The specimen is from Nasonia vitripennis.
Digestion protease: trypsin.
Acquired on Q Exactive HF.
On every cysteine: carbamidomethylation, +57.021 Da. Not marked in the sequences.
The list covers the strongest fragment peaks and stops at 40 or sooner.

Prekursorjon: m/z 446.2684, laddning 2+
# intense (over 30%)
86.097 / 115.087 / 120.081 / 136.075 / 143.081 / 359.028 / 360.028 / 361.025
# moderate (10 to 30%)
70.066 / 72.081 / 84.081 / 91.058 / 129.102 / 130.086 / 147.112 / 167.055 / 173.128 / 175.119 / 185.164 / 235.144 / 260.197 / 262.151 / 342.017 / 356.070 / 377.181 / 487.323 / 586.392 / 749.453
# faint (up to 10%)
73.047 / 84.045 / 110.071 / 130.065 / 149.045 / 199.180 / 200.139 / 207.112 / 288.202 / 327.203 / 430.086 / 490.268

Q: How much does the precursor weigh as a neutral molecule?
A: The calculation (m/z − 1.00728) × 2 returns 890.522 Da.

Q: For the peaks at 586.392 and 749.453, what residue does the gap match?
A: A gap of 163.061 fits tyrosine (Y), residue mass 163.063.

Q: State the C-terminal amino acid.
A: Lysine (K)

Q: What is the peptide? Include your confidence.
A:
  AAYVNLLK | 0.99

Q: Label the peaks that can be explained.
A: 72.081 = immonium V, 84.081 = immonium K-17, 86.097 = immonium L/I, 115.087 = a_2, 129.102 = y_1-18, 130.086 = y_1-17, 136.075 = immonium Y, 143.081 = b_2, 147.112 = y_1, 260.197 = y_2, 327.203 = VNL internal, 377.181 = YVN internal, 487.323 = y_4, 490.268 = YVNL internal, 586.392 = y_5, 749.453 = y_6

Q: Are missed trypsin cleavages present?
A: No missed sites.